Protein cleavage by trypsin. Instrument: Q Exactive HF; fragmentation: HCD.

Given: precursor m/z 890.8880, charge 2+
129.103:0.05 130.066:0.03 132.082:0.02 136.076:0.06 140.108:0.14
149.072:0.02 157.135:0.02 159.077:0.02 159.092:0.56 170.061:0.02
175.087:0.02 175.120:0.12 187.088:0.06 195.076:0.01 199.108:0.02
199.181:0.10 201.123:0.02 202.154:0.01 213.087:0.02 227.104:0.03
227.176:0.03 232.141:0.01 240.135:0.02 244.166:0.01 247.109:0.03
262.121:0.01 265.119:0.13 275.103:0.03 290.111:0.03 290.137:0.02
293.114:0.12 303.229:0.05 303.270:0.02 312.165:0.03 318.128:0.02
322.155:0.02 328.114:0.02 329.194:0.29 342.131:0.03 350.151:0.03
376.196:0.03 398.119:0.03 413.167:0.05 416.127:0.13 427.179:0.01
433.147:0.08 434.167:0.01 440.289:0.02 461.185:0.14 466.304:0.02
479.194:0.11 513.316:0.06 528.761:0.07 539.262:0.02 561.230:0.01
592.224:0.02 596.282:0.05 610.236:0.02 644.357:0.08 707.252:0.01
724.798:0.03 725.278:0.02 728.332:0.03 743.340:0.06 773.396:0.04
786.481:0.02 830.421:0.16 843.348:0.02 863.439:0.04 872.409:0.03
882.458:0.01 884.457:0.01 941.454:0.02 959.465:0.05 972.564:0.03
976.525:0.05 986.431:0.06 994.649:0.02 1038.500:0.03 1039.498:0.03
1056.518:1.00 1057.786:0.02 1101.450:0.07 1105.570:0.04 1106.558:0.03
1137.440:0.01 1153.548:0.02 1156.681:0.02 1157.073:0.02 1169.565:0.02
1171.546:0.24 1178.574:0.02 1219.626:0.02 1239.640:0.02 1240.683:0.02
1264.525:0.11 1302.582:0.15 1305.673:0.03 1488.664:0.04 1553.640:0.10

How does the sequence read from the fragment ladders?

A precursor at m/z 890.8880 with charge 2+ means a neutral mass of 1779.761 Da.

y ladder, read from the C-terminal end, beginning with water plus a proton (19.018):
y1 175.120: +156.102 = R
y2 232.141: +57.021 = G
y3 329.194: +97.053 = P
y? 513.316: +184.122 = a gap, perhaps A + L/I
y? 644.357: +131.041 = M
y? 773.396: +129.039 = E
y? 830.421: +57.025 = G
y? 959.465: +129.044 = E
y? 1056.518: +97.053 = P
y? 1171.546: +115.028 = D
y? 1302.582: +131.036 = M
y? 1488.664: +186.082 = W
Last y ion to MH+: 292.10 = a gap, perhaps E + Y

b ladder as read from the N-terminus, with a proton (1.007) as the base:
b2 293.114: +292.107 = a gap, perhaps E + Y
b3 479.194: +186.080 = W
b4 610.236: +131.042 = M

Reading, N- to C-terminus: [gap 292.107]WMDPEGEM[gap 184.122]PGR (unresolved stretches are given as masses).

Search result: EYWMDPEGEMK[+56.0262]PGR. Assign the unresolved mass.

EY weighs 292.106, for the gap of 292.107.
K[+56.0262] weighs 184.121, for the gap of 184.122.
Calculated mass 1779.760 Da; observed 1779.761 Da.

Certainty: highly likely, 90%
Fragment ions: 136.076 (imm. Y), 159.092 (imm. W), 175.120 (y1), 199.108 (int(PE-CO)), 213.087 (int(DP)), 227.104 (int(PE)), 232.141 (y2), 265.119 (a2), 275.103 (b2-H2O), 293.114 (b2), 312.165 (y3-NH3), 318.128 (int(WM)), 322.155 (int(YW-CO)), 329.194 (y3), 342.131 (int(DPE)), 350.151 (int(YW)), 413.167 (int(PEGE)), 461.185 (b3-H2O), 479.194 (b3), 513.316 (y4), 528.761 (y9^2), 592.224 (b4-H2O), 610.236 (b4), 644.357 (y5), 707.252 (b5-H2O), 728.332 (int(PEGEMK[+56.0262])), 773.396 (y6), 830.421 (y7), 941.454 (y8-H2O), 959.465 (y8), 1038.500 (y9-H2O), 1039.498 (y9-NH3), 1056.518 (y9), 1171.546 (y10), 1302.582 (y11), 1488.664 (y12)